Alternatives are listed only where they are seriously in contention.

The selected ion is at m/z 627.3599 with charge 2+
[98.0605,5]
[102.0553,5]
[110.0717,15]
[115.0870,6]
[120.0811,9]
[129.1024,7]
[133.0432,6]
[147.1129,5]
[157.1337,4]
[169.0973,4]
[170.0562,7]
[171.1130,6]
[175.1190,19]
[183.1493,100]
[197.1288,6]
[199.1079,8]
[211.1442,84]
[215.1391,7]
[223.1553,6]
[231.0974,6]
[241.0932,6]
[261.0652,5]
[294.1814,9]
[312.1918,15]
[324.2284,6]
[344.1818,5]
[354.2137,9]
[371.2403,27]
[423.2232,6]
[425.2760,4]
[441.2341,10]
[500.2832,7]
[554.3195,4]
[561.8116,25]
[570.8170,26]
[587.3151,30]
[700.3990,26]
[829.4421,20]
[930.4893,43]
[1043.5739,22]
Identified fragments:
* 175.1190 = y1
* 371.2403 = y3
* 500.2832 = y4
* 587.3151 = y5
* 700.3990 = y6
* 829.4421 = y7
* 930.4893 = y8
* 1043.5739 = y9
* 570.8170 = y10 2+
* 211.1442 = b2
* 324.2284 = b3
* 425.2760 = b4
* 554.3195 = b5
* 354.2137 = y3-NH3
* 561.8116 = y10-H2O 2+
* 183.1493 = a2
* 197.1288 = internal PV
* 215.1391 = internal LT
* 231.0974 = internal TE
* 294.1814 = internal PLT-H2O
* 312.1918 = internal PLT
* 344.1818 = internal LTE
* 441.2341 = internal PLTE
* 102.0553 = Imm-E
Assignment: LPLTELSEPVR (99%)
Modified residues: none
Formula: C56H96N14O18
Error: +2.0 ppm
Explained intensity: 83%
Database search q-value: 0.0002
From protein: 4-hydroxy-tetrahydrodipicolinate synthase (dapA, A0A191W5I4)
Residues: 269-279
Species: Vibrio anguillarum
Observed mass: 1252.705 Da
Residues whose order the peaks leave open: P9-V10

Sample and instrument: Sample origin: Vibrio anguillarum. The enzyme used for digestion was trypsin. Acquisition: HCD on Q Exactive.